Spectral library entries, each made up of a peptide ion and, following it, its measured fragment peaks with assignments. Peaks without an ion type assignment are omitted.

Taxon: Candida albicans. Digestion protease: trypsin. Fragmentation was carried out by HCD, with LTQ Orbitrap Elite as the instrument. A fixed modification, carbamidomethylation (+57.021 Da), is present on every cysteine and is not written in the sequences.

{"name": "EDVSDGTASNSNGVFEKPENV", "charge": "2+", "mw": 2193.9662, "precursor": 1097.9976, "peaks": [[120.081, 275, "Imm-F"], [227.067, 187, "b2-18"], [227.103, 294, "PE internal"], [232.130, 249, "y2"], [245.078, 622, "b2"], [258.146, 135, "EK internal"], [326.137, 224, "b3-18"], [341.148, 209, "PEN internal"], [405.215, 160, "FEK internal"], [413.167, 172, "b4-18"], [458.228, 999, "y4"], [569.295, 137, "y5-17"], [586.323, 518, "y5"], [686.264, 131, "b7-18"], [715.367, 254, "y6"], [862.442, 453, "y7"], [1219.590, 156, "y11"], [1333.630, 155, "y12"], [1420.694, 269, "y13"], [1491.712, 135, "y14"]]}
Match probability: 0.99

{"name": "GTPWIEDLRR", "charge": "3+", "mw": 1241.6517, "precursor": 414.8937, "peaks": [[131.082, 274, "a2"], [159.077, 173, "b2"], [159.092, 262, "Imm-W"], [175.120, 999, "y1"], [222.657, 714, "y3(2+)"], [401.235, 340, "y6(2+)"], [494.275, 591, "y7(2+)"], [542.801, 348, "y8(2+)"]]}
Match probability: 0.99

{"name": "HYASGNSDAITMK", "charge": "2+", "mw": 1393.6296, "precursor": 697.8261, "peaks": [[104.054, 57, "Imm-M"], [110.072, 999, "Imm-H"], [129.103, 250, "y1-18"], [130.087, 100, "y1-17"], [136.077, 96, "Imm-Y"], [147.114, 235, "y1"], [273.136, 473, "a2"], [278.155, 127, "y2"], [301.131, 492, "b2"], [354.158, 154, "b3-18"], [372.166, 68, "b3"], [379.204, 166, "y3"], [440.215, 34, "y8(2+)"], [452.183, 27, "b9(2+)"], [492.289, 34, "y4"], [559.256, 28, "b11(2+)"], [563.327, 63, "y5"], [630.266, 26, "b6"], [832.327, 67, "b8"], [903.364, 146, "b9"], [936.460, 34, "y9"], [1016.451, 42, "b10"], [1023.486, 72, "y10"], [1094.520, 194, "y11"], [1099.487, 32, "b11-18"], [1257.587, 80, "y12"]]}
Match probability: 0.99